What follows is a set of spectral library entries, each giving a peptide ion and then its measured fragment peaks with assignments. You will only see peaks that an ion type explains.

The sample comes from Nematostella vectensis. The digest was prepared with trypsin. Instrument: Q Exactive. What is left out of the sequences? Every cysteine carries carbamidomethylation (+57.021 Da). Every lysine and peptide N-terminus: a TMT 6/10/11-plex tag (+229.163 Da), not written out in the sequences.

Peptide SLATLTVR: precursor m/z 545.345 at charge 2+
(112.087,130)[R-NH3 immonium]  (157.108,41)[y1-H2O]  (158.092,219)[y1-NH3]  (175.118,999)[y1]  (230.169,861)[tag ion]
(257.159,95)[y2-NH3]  (274.186,55)[y2]  (289.206,69)[a1]  (317.201,157)[b1]  (358.207,65)[y3-NH3]
(430.285,101)[b2]  (501.321,177)[b3]  (536.338,155)[prec-H2O²⁺]  (584.358,94)[b4-H2O]  (589.364,42)[y5]
(602.369,393)[b4]  (660.400,299)[y6]  (697.442,66)[b5-H2O]  (715.451,256)[b5]  (798.488,157)[b6-H2O]
(816.498,254)[b6]  (897.561,44)[b7-H2O]
Posterior probability: 99%

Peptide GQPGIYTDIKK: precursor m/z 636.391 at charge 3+
(101.071,59)[Q immonium]  (136.075,119)[Y immonium]  (155.081,54)[internal-PG]  (230.169,669)[tag ion]  (259.196,38)[a1]
(268.164,47)[internal-PGI]  (287.190,250)[b1]  (376.274,241)[y1]  (387.254,290)[a2]  (415.249,647)[b2]
(569.322,150)[b4]  (647.302,40)[internal-PGIYTD]  (654.411,83)[a5]  (682.406,164)[b5]  (733.530,124)[y2]
(801.980,21)[y10-H2O²⁺]  (845.469,52)[b6]  (846.614,999)[y3]  (946.516,22)[b7]  (961.640,107)[y4]
(1061.543,245)[b8]  (1062.687,131)[y5]  (1174.625,26)[b9]  (1225.751,201)[y6]  (1338.833,37)[y7]
(1395.853,84)[y8]  (1474.896,27)[y9-H2O]  (1492.907,673)[y9]  (1531.881,69)[b10]  (1603.939,48)[y10-NH3]
Posterior probability: 99%

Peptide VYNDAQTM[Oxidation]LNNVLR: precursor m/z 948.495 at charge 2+
(112.087,53)[R-NH3 immonium]  (136.075,128)[Y immonium]  (158.092,65)[y1-NH3]  (175.118,410)[y1]  (230.169,999)[tag ion]
(271.175,55)[y2-NH3]  (301.242,347)[a1]  (329.237,469)[b1]  (492.299,85)[b2]  (721.368,368)[b4]
(728.438,65)[y6]  (792.404,163)[b5]  (811.476,55)[y7-CH4SO]  (920.462,108)[b6]  (1021.509,66)[b7]
(1111.618,309)[y10-CH4SO]  (1226.639,75)[y11-CH4SO]  (1340.688,126)[y12-CH4SO]  (1503.746,287)[y13-CH4SO]
Posterior probability: 99%